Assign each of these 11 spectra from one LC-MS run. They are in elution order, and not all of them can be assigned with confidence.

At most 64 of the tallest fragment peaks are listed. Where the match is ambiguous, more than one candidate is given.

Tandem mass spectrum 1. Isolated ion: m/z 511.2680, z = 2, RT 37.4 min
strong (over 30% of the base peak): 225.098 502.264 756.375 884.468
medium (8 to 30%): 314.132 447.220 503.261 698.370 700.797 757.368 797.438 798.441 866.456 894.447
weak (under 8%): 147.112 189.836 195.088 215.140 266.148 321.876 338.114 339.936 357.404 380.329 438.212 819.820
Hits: {"HSVVISETK, carrying a sodium ion in place of a proton (+21.982 Da) at an undetermined site": "90%"}
Protein: Glucose-6-phosphate isomerase (B9G79_14760, A0A1Z3NBC0) | Neutral mass: 1020.521 Da
Fragment annotation: 147.112: y1+; 225.098: b2+; 438.212: b8++; 502.264: prec-H2O++; 698.370: y6+; 797.438: y7+; 798.441: y7+ isotope; 866.456: y8-H2O+; 884.468: y8+

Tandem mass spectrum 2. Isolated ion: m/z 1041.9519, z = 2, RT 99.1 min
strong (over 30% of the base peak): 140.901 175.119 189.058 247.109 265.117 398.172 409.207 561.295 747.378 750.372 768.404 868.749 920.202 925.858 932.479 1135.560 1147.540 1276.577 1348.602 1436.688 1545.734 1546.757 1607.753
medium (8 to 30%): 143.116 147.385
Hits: {"EYEDPTAENTANWTAVDR picked at isotope +1": "90%"}
Chemical formula: C88H128N24O35 | Protein: Fibronectin type-III domain-containing protein (Bd3027, Q6MIW8) | Neutral mass: 2081.889 Da (M+1 peak)
Fragment annotation: 175.119: y1+; 265.117: a2+; 561.295: y5+; 747.378: y6+; 1147.540: y10+; 1276.577: y11+; 1545.734: y14+

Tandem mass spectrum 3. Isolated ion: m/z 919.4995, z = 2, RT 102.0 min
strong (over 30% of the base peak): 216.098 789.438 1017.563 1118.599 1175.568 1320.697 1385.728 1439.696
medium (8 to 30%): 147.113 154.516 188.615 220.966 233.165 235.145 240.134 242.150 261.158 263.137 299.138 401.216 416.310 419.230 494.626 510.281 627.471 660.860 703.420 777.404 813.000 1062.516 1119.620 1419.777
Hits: {"LFGTVTTTDISK[Carbamidomethyl]ELQK": "35%"}
Neutral mass: 1836.984 Da
Fragment annotation: 147.113: y1+; 233.165: a2+; 242.150: LQ internal; 261.158: b2+; 401.216: b4-H2O+; 419.230: b4+; 660.860: y11++; 789.438: y6+; 1017.563: y8+; 1118.599: y9+; 1320.697: y11+; 1419.777: y12+

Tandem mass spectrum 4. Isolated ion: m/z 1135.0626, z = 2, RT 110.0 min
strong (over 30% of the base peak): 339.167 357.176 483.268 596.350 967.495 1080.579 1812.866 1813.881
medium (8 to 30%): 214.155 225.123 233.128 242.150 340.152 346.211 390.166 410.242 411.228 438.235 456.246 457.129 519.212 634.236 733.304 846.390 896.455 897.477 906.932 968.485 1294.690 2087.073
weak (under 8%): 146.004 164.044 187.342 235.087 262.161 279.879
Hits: {"QLDVPYEEDVIANADIHAQK picked at isotope +1": "99%"}
Chemical formula: C99H154N26O35 | Protein: cytochrome-c oxidase (fixN, Q6MK05) | Neutral mass: 2268.111 Da (M+1 peak)
Fragment annotation: 214.155: a2+; 225.123: b2-NH3+; 242.150: b2+; 339.167: b3-H2O+; 340.152: b3-NH3+; 346.211: y3+; 357.176: b3+; 390.166: PYE internal; 438.235: b4-H2O+; 456.246: b4+; 483.268: y4+; 519.212: PYEE internal; 596.350: y5+; 634.236: PYEED internal; 733.304: PYEEDV internal; 896.455: y8+; 906.932: y16++; 967.495: y9+; 1080.579: y10+; 1294.690: y12+; 1812.866: y16+; 1813.881: y16+ isotope

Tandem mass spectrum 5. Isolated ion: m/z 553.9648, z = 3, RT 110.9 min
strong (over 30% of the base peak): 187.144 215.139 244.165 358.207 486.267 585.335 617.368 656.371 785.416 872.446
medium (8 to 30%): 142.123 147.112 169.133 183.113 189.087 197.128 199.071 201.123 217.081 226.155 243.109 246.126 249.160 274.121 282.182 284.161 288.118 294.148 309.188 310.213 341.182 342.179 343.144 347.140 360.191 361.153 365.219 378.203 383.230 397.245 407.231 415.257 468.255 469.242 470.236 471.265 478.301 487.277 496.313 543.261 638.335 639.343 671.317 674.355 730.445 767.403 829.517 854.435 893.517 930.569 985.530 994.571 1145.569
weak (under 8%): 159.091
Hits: {"ITLSVC[Carbamidomethyl]LSEAVQNPK picked at isotope +1": "99%"}
Chemical formula: C71H123N19O24S | Protein: Large ribosomal subunit protein uL5 (rplE, Q6MJ25) | Neutral mass: 1658.873 Da (M+1 peak)
Fragment annotation: 147.112: y1+; 183.113: LS-H2O internal; 187.144: a2+; 189.087: SE-CO internal; 197.128: b2-H2O+; 199.071: SE-H2O internal; 201.123: LS internal; 215.139: b2+; 217.081: SE internal; 226.155: y2-H2O+; 243.109: QN internal; 244.165: y2+; 246.126: C[Carbamidomethyl]L-CO internal; 274.121: C[Carbamidomethyl]L internal; 288.118: SEA internal; 310.213: b3-H2O+; 341.182: y3-NH3+; 342.179: VQN internal; 343.144: C[Carbamidomethyl]LS-H2O internal; 347.140: SVC[Carbamidomethyl] internal; 358.207: y3+; 361.153: C[Carbamidomethyl]LS internal; 397.245: b4-H2O+; 415.257: b4+; 468.255: y4-H2O+; 469.242: y4-NH3+; 486.267: y4+; 496.313: b5-H2O+; 585.335: y5+; 639.343: y6-NH3+; 656.371: y6+; 674.355: b6+; 767.403: y7-H2O+; 785.416: y7+; 854.435: y8-H2O+; 872.446: y8+; 985.530: y9+; 1145.569: y10+

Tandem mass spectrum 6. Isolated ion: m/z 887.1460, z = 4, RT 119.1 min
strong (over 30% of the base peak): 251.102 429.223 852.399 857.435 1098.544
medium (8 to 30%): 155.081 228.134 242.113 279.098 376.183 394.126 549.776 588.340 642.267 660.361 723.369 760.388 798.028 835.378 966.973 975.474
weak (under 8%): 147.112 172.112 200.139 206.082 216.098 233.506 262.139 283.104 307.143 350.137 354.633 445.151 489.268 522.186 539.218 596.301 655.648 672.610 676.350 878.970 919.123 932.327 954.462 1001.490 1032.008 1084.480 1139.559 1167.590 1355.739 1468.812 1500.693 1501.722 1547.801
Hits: {"DYDANNQQAC[Carbamidomethyl]TNSLPIHFNNEPGSPGDVLNDK picked at isotope +1": "45%", "DYDANN[Deamidated]QQAC[Carbamidomethyl]TNSLPIHFNNEPGSPGDVLNDK": "15%", "DYDAN[Deamidated]NQQAC[Carbamidomethyl]TNSLPIHFNNEPGSPGDVLNDK": "10%", "DYDANNQQAC[Carbamidomethyl]TN[Deamidated]SLPIHFNNEPGSPGDVLNDK": "10%"}
Deamidation and a 13C precursor both add about 1 Da.
Neutral mass: 3544.555 Da (M+1 peak)
Fragment annotation, assuming the first: 147.112: y1+; 155.081: PG internal; 200.139: LN-CO internal; 216.098: TN internal; 228.134: LN internal; 242.113: PGS internal; 251.102: a2+; 262.139: y2+; 279.098: b2+; 350.137: YDA internal; 376.183: y3+; 394.126: b3+; 429.223: y8++; 489.268: y4+; 549.776: y11++; 588.340: y5+; 596.301: PGDVLN internal; 760.388: y7+; 857.435: y8+; 975.474: y18++; 1001.490: y10+; 1032.008: y19++; 1098.544: y11+

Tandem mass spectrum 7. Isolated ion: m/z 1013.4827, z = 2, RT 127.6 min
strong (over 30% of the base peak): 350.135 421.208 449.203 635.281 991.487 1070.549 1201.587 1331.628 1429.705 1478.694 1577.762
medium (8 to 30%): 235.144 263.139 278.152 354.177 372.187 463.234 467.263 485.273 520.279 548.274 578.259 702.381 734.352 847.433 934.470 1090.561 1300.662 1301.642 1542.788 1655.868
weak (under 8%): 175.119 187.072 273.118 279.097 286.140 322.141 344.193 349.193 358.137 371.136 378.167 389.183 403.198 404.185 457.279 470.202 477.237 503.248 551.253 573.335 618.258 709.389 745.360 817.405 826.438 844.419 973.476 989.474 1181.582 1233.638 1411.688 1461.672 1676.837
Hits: {"ADYVVFN[Ammonia-loss]GSVGSLVGDNAMK": "70%"}
Neutral mass: 2024.951 Da
Fragment annotation: 187.072: b2+; 235.144: YV-CO internal; 263.139: YV internal; 278.152: y2+; 279.097: DY internal; 322.141: a3+; 349.193: y3+; 350.135: b3+; 358.137: GDNA internal; 378.167: DYV internal; 421.208: a4+; 449.203: b4+; 463.234: y4+; 477.237: DYVV internal; 520.279: a5+; 548.274: b5+; 578.259: y5+; 618.258: y6-NH3+; 635.281: y6+; 734.352: y7+; 847.433: y8+; 934.470: y9+; 973.476: y10-H2O+; 991.487: y10+; 1090.561: y11+; 1331.628: y14+; 1461.672: y15-NH3+; 1478.694: y15+; 1577.762: y16+; 1676.837: y17+

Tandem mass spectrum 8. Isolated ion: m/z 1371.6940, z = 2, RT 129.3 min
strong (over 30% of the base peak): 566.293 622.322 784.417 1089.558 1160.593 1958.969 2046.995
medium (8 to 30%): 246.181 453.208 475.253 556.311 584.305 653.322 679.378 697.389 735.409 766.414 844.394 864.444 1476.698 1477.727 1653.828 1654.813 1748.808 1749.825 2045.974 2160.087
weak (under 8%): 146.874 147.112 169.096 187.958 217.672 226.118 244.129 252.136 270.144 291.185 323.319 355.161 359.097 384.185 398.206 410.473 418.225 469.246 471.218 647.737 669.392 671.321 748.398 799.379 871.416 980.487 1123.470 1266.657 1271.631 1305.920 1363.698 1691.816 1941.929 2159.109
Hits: {"PATGGSLLSPLGSQGMQAPQEIFGGDVK": "99%"}
Chemical formula: C119H192N32O40S | Protein: Type II secretion system protein GspD (B9G79_10885, A0A1Z3N9B1) | Neutral mass: 2741.373 Da
Fragment annotation: 147.112: y1+; 169.096: b2+; 226.118: PQ internal; 246.181: y2+; 252.136: b3-H2O+; 270.144: b3+; 355.161: PQE internal; 384.185: b5+; 418.225: y4+; 453.208: b6-H2O+; 471.218: b6+; 475.253: y5+; 556.311: a7+; 566.293: b7-H2O+; 584.305: b7+; 622.322: y6+; 669.392: a8+; 679.378: b8-H2O+; 697.389: b8+; 735.409: y7+; 766.414: b9-H2O+; 784.417: b9+; 864.444: y8+; 1089.558: y10+; 1160.593: y11+; 1266.657: b14+; 1271.631: y12-NH3+; 1476.698: y14+; 1653.828: b18+; 1691.816: y16+; 1748.808: y17+; 1749.825: y17+ isotope; 1941.929: y19-NH3+; 1958.969: y19+; 2045.974: y20+; 2046.995: y20+ isotope; 2159.109: y21+

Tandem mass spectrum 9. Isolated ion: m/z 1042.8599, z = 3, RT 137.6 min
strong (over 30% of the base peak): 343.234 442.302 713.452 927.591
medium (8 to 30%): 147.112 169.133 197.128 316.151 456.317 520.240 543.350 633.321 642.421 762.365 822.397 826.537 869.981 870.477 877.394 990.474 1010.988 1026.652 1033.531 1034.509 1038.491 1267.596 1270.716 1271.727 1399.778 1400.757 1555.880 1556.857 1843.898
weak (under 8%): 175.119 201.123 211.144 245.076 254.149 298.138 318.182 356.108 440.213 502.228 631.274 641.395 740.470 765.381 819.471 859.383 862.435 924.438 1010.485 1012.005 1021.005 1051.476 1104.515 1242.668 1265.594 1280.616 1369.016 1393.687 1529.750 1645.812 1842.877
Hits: {"LSDFGIEDINYM[Oxidation]GVGVEDEVTLAVTVPVK picked at isotope +1": "99%"}
Chemical formula: C139H221N31O48S | Protein: Lipid/polyisoprenoid-binding YceI-like domain-containing protein (B9G79_06610, A0A1Z3N771) | Neutral mass: 3125.558 Da (M+1 peak)
Fragment annotation: 147.112: y1+; 169.133: VP-CO internal; 197.128: VP internal; 201.123: b2+; 245.076: ED internal; 298.138: b3-H2O+; 316.151: b3+; 318.182: FGI internal; 343.234: y3+; 442.302: y4+; 502.228: b5-H2O+; 520.240: b5+; 543.350: y5+; 633.321: b6+; 642.421: y6+; 713.452: y7+; 762.365: b7+; 826.537: y8+; 859.383: b8-H2O+; 877.394: b8+; 927.591: y9+; 990.474: b9+; 1026.652: y10+; 1104.515: b10+; 1267.596: b11+; 1270.716: y12+; 1271.727: y12+ isotope; 1399.778: y13+; 1555.880: y15+

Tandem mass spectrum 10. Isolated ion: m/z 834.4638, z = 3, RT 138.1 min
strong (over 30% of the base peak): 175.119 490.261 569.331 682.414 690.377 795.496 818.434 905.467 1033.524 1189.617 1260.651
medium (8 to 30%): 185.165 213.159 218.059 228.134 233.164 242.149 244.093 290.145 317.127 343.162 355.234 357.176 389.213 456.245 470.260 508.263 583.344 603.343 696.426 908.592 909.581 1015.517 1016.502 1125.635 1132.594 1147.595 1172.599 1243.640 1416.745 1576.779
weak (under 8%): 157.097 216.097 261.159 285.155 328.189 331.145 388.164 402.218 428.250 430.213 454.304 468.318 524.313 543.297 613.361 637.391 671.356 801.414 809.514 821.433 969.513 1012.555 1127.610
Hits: {"VLDSAILVLC[Carbamidomethyl]GVAGVQSQSITVDR picked at isotope +1": "90%"}
Chemical formula: C107H186N30O36S | Protein: Elongation factor G (fusA, Q8F983) | Neutral mass: 2500.370 Da (M+1 peak)
Fragment annotation: 157.097: GV internal; 175.119: y1+; 185.165: a2+; 213.159: b2+; 216.097: QS internal; 218.059: C[Carbamidomethyl]G internal; 228.134: VQ internal; 285.155: GVQ internal; 290.145: y2+; 317.127: C[Carbamidomethyl]GV internal; 328.189: b3+; 331.145: LC[Carbamidomethyl]G internal; 388.164: C[Carbamidomethyl]GVA internal; 389.213: y3+; 430.213: VLC[Carbamidomethyl]G internal; 490.261: y4+; 508.263: y9-H2O++; 603.343: y5+; 671.356: y13-H2O++; 690.377: y6+; 801.414: y7-NH3+; 818.434: y7+; 905.467: y8+; 1015.517: y9-H2O+; 1016.502: y9-NH3+; 1033.524: y9+; 1132.594: y10+; 1172.599: y11-NH3+; 1189.617: y11+; 1260.651: y12+; 1416.745: y14+; 1576.779: y15+

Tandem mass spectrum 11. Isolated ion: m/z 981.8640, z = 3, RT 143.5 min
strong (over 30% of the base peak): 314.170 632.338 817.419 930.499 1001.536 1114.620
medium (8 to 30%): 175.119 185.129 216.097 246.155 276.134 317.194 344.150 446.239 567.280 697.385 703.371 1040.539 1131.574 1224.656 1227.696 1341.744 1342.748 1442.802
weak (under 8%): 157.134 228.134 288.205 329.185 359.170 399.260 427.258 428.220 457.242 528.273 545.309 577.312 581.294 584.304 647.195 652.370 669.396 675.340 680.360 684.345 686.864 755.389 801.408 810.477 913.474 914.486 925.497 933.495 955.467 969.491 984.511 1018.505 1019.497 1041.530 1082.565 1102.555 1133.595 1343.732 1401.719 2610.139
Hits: {"IAEINGVIDDLAFQTNLLALNASVEAAR picked at isotope +2": "99%"}
Chemical formula: C129H213N35O43 | Protein: Chemotaxis protein (B9G79_06760, A0A1Z3N797) | Neutral mass: 2942.570 Da (M+2 peak)
Fragment annotation: 157.134: a2+; 175.119: y1+; 185.129: b2+; 216.097: TN internal; 228.134: IN internal; 246.155: y2+; 276.134: FQ internal; 314.170: b3+; 317.194: y3+; 329.185: TNL internal; 399.260: a4+; 427.258: b4+; 428.220: y4-H2O+; 446.239: y4+; 457.242: y9-NH3++; 528.273: y5-NH3+; 545.309: y5+; 581.294: b6-NH3+; 632.338: y6+; 669.396: a7+; 680.360: b7-NH3+; 697.385: b7+; 703.371: y7+; 810.477: b8+; 817.419: y8+; 913.474: y9-NH3+; 925.497: b9+; 930.499: y9+; 984.511: y10-NH3+; 1001.536: y10+; 1040.539: b10+; 1114.620: y11+; 1224.656: b12+; 1227.696: y12+; 1341.744: y13+; 1342.748: y13+ isotope; 1442.802: y14+

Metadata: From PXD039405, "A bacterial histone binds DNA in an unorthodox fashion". Experimental condition: organism: Bdellovibrio bacteriovorus; material: cells; extract: whole cell extract; method: Q Exactive, HCD, 120 min gradient. The proteins were cleaved with trypsin. The method of fragmentation was HCD.